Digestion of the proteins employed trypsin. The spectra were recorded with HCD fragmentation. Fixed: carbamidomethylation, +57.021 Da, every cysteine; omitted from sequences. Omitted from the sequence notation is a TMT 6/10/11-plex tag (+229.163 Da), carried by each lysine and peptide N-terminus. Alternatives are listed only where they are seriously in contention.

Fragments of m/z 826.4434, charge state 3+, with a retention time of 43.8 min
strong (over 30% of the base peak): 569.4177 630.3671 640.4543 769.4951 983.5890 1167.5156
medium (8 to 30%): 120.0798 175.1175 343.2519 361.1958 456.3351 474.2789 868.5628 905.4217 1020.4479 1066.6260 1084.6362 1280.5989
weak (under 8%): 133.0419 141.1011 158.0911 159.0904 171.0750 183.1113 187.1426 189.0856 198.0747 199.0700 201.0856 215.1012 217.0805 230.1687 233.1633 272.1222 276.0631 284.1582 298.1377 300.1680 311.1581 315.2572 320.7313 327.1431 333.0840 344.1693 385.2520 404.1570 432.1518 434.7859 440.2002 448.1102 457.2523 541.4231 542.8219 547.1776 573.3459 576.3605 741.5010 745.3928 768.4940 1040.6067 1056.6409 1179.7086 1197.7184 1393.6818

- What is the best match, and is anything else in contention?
  LLLAEVDTLLFDCDGVLWR, near certain

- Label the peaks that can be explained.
  769.50: b5, 640.45: b4, 630.37: y5, 569.42: b3, 983.59: b7, 1167.52: y9, 1066.63: b8-H2O, 905.42: y7, 175.12: y1, 1020.45: y8, 456.34: b2, 868.56: b6, 1084.64: b8, 120.08: imm F, 1280.60: y10, 474.28: y3, 361.20: y2, 343.25: b1, 344.17: y2-NH3, 741.50: a5, 745.39: y6, 199.07: DT-H2O internal, 215.10: VD internal, 230.17: whole tag, 159.09: imm W, 201.09: AE internal, 217.08: DT internal, 276.06: DC internal, 333.08: CDG internal, 1179.71: b9-H2O, 457.25: y3-NH3, 1197.72: b9, 158.09: y1-NH3, 315.26: a1, 133.04: imm C(cam), 189.09: DT-CO internal, 448.11: DCDG internal, 1056.64: a8, 300.17: LW internal, 573.35: y4, 432.15: CDGV internal, 1393.68: y11, 272.12: DGV internal, 541.42: a3

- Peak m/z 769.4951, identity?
  m/z 769.4951 is labelled b5, which refers to the first 5 residues (LLLAE), charge 1+.

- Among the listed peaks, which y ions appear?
  y1, y2, y3, y4, y5, y6, y7, y8, y9, y10 and y11.